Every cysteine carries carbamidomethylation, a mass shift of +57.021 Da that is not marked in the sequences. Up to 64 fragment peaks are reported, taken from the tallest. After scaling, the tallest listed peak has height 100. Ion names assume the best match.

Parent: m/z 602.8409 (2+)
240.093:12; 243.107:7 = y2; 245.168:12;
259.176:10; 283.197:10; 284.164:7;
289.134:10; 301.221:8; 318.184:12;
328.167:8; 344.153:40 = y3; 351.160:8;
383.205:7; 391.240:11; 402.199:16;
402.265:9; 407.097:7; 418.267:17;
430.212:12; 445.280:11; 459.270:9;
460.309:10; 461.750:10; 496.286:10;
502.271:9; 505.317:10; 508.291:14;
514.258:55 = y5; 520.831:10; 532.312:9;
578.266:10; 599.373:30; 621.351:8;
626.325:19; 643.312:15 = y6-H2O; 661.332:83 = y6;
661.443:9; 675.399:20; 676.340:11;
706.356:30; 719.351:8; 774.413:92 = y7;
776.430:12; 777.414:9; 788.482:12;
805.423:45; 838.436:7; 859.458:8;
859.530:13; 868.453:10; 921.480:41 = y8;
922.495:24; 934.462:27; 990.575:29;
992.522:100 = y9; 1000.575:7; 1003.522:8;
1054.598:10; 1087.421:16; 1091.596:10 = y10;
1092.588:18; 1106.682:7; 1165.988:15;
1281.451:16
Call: LVAFLFGITSH
Confidence: 0.99
Modified residues: none
Chemical formula: C59H89N13O14
Calculated mass: 1203.6652 Da
Explained intensity: 38%
Cleavages seen: 8 of 10
From protein: Phosphatidylinositol-glycan-specific phospholipase D (GPLD1, P80108)
Position in protein: 115-125
Precursor neutral mass: 1203.667 Da
Cleavage: one end was not made by the enzyme

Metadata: The sample material stems from Homo sapiens. Digestion was done with trypsin. Measured on timsTOF Pro. These are deconvoluted peaks, so an ion of higher charge, the precursor included, can appear at its 1+ m/z.